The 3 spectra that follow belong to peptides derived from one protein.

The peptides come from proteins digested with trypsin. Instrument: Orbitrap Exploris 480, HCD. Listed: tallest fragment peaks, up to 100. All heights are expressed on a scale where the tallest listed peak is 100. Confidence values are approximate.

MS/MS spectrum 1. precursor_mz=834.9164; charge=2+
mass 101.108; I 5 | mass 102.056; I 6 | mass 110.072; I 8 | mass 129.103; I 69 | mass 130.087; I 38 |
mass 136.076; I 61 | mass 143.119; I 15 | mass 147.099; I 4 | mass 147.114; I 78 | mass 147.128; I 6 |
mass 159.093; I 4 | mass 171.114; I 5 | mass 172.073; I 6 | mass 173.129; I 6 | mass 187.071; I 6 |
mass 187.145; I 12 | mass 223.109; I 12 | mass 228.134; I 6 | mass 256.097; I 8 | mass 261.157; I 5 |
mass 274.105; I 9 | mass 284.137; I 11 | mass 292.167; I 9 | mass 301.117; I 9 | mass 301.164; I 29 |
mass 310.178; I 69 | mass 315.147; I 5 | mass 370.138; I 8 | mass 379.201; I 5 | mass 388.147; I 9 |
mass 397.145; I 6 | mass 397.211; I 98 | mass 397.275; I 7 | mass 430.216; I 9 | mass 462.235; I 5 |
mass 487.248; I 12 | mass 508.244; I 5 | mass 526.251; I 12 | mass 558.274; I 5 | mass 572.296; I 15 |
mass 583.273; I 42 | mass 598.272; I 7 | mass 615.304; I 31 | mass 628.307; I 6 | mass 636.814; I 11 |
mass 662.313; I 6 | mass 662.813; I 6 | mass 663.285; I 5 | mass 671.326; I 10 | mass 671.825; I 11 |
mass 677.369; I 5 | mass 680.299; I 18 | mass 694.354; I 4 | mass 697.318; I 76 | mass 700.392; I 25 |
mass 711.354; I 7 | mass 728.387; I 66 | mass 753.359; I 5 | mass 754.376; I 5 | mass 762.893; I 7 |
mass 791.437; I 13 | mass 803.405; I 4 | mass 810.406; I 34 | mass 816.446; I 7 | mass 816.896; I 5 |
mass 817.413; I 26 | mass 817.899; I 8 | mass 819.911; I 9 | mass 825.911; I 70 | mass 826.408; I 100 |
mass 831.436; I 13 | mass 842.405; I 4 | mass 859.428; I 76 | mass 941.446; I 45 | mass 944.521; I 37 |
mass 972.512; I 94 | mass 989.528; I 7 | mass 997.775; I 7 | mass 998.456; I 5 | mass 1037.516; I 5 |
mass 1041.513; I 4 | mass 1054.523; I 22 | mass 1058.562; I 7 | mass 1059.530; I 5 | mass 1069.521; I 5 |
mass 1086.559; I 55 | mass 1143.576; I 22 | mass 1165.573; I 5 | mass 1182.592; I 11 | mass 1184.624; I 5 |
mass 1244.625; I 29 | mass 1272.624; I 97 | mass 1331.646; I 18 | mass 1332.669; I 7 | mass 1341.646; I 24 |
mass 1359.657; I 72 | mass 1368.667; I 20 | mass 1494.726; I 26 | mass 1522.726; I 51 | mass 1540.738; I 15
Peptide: SGRWQIMINGESYK, probability 99%
Peak labels: 101.108 imm K, 102.056 imm E, 129.103 y1-H2O, 130.087 y1-NH3, 136.076 imm Y, 147.114 y1, 159.093 imm W, 172.073 internal NG, 187.071 internal GE, 228.134 internal IN, 256.097 internal GES-H2O, 274.105 internal GES, 284.137 b3-NH3, 292.167 y2-H2O, 301.117 internal NGE, 301.164 b3, 310.178 y2, 315.147 internal WQ, 379.201 y3-H2O, 388.147 internal NGES, 397.211 y3, 430.216 b7++, 487.248 b4, 508.244 y4-H2O, 526.251 y4, 572.296 b10++, 583.273 y5, 598.272 b5-NH3, 615.304 b5, 628.307 b11-NH3++, 636.814 b11++, 671.326 b12-H2O++, 671.825 b12-NH3++, 680.299 y6-NH3, 697.318 y6, 700.392 a6, 711.354 b6-NH3, 728.387 b6, 753.359 b13-NH3++, 754.376 y12-NH3++, 762.893 y12++, 810.406 y7, 825.911 precursor-H2O++, 826.408 precursor-NH3++, 831.436 a7, 842.405 b7-NH3, 859.428 b7, 941.446 y8, 944.521 a8, 972.512 b8, 1037.516 y9-NH3, 1054.523 y9, 1058.562 a9, 1069.521 b9-NH3, 1086.559 b9, 1143.576 b10, 1165.573 y10-NH3, 1182.592 y10, 1244.625 a11, 1272.624 b11, 1341.646 b12-H2O, 1359.657 b12, 1368.667 y11, 1494.726 a13, 1522.726 b13

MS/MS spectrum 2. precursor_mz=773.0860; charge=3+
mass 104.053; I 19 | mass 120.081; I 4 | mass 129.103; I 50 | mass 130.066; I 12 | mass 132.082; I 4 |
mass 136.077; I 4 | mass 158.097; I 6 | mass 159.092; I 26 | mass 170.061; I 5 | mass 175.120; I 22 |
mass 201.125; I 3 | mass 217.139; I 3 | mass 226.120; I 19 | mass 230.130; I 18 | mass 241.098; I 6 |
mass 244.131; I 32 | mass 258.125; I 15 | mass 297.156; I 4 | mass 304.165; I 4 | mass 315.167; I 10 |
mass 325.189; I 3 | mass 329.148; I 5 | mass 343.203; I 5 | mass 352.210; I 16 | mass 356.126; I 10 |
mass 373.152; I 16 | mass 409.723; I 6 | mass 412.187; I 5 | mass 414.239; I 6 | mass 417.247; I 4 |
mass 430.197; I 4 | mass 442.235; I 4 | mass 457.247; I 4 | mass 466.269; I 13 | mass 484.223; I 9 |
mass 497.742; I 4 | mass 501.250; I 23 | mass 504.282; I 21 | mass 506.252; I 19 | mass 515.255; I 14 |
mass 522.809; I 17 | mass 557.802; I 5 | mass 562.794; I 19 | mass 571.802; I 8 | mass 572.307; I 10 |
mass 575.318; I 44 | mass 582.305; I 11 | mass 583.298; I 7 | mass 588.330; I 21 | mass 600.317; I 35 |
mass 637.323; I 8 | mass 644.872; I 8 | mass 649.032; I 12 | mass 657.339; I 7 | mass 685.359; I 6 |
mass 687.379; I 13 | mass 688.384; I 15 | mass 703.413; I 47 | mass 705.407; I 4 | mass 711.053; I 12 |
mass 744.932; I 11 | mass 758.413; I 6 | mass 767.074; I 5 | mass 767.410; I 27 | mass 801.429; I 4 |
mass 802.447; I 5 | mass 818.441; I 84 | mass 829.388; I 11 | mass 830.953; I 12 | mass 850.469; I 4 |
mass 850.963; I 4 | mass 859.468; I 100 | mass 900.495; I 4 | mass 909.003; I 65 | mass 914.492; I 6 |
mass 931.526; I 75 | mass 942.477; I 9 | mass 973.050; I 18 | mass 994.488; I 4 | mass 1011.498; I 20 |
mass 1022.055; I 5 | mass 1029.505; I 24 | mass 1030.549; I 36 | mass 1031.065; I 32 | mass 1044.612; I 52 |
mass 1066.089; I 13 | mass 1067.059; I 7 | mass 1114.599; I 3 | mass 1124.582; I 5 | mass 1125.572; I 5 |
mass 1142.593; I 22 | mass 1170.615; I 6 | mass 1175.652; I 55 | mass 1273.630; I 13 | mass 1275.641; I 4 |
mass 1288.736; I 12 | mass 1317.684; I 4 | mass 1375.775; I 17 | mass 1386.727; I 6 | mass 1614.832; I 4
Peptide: WADKVGGDISIMLLDKASLER, probability 99%
Peak labels: 104.053 imm M, 159.092 imm W, 175.120 y1, 201.125 internal IS, 230.130 a2, 244.131 y4-NH3++, 258.125 b2, 304.165 y2, 315.167 internal ADK, 329.148 internal VGGD, 343.203 y6-H2O++, 352.210 y6++, 373.152 b3, 409.723 y7++, 414.239 internal ADKV, 417.247 y3, 466.269 y8++, 484.223 b4-NH3, 501.250 b4, 504.282 y4, 506.252 b10-H2O++, 515.255 b10++, 522.809 y9++, 562.794 b11-H2O++, 571.802 b11++, 572.307 b11++ 13C, 575.318 y5, 582.305 b5-H2O, 583.298 b5-NH3, 588.330 y10++, 600.317 b5, 637.323 b12++, 644.872 y11++, 649.032 y18+++, 657.339 b6, 687.379 y19+++, 688.384 y12++, 703.413 y6, 711.053 y20+++, 744.932 y13++, 767.074 precursor-H2O+++, 767.410 precursor-NH3+++, 802.447 y14++, 818.441 y7, 829.388 b8, 830.953 y15++, 850.469 y16-H2O++, 850.963 y16-NH3++, 859.468 y16++, 900.495 y17-NH3++, 909.003 y17++, 914.492 y8-NH3, 931.526 y8, 942.477 b9, 973.050 y18++, 1011.498 b10-H2O, 1022.055 y19-NH3++, 1029.505 b10, 1044.612 y9, 1066.089 y20++, 1114.599 a11, 1124.582 b11-H2O, 1125.572 b11-NH3, 1142.593 b11, 1175.652 y10, 1273.630 b12, 1288.736 y11, 1375.775 y12, 1386.727 b13, 1614.832 b15

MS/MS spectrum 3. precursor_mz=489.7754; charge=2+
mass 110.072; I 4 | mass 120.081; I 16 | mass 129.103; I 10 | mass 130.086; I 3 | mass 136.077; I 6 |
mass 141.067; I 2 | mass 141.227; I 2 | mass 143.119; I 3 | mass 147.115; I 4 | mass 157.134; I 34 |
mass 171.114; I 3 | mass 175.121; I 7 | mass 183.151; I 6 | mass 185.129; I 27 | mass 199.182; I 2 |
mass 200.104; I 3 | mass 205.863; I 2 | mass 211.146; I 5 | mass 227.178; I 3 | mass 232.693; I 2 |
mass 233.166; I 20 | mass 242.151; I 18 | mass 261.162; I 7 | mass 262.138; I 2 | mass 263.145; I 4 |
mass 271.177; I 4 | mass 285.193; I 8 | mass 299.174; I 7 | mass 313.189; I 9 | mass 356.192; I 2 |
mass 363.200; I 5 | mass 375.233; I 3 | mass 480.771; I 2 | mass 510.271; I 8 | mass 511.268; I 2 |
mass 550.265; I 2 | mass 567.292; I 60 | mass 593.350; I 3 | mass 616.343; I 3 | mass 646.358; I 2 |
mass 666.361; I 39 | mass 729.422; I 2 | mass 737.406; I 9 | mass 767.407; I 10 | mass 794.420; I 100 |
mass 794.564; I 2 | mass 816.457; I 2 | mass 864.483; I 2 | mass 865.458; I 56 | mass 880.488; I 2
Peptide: IAGAVGFSTR, probability 99%
Peak labels: 120.081 imm F, 143.119 internal AV-CO, 157.134 a2, 171.114 internal AV, 175.121 y1, 185.129 b2, 200.104 internal AGA, 242.151 b3, 285.193 a4, 299.174 internal AGAV, 313.189 b4, 363.200 y3, 480.771 precursor-H2O++, 510.271 y4, 550.265 y5-NH3, 567.292 y5, 616.343 b7, 666.361 y6, 737.406 y7, 794.420 y8, 865.458 y9

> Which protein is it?
Adenylyl-sulfate reductase subunit alpha (aprA, A0A4P6HRV0, Solidesulfovibrio carbinolicus).

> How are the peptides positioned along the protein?
WADKVGGDISIMLLDKASLER (46-66), SGRWQIMINGESYK (158-171), IAGAVGFSTR (206-215).

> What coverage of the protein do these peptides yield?
They account for 45 of the protein's 666 residues (7%).